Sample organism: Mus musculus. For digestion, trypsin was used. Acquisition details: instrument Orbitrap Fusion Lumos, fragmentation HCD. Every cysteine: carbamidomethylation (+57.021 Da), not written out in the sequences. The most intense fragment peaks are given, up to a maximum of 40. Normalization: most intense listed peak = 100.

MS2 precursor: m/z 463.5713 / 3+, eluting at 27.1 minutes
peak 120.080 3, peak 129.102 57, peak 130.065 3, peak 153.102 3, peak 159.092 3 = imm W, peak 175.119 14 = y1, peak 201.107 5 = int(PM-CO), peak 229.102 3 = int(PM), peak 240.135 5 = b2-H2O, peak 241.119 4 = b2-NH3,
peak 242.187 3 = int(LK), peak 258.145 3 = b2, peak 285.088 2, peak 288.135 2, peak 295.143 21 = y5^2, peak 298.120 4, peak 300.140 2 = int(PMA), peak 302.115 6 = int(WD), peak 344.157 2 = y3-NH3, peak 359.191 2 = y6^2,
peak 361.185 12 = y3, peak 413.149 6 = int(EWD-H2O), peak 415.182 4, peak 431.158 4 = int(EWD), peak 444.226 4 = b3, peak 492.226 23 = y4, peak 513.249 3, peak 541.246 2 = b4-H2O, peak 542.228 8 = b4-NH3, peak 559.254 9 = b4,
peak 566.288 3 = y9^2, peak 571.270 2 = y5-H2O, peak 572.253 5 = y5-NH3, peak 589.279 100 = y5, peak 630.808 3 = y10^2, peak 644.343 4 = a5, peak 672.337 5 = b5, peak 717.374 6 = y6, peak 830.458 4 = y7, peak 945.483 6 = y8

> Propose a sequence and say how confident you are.
KEWDLKPMADR, very high

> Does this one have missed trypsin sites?
The number of missed sites is 1: after K1.

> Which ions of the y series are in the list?
y1, y3, y4, y5, y6, y7, y8, y9 and y10.

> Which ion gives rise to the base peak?
The ion observed at m/z 589.279 is y5. It represents the last 5 residues (PMADR), charge 1+.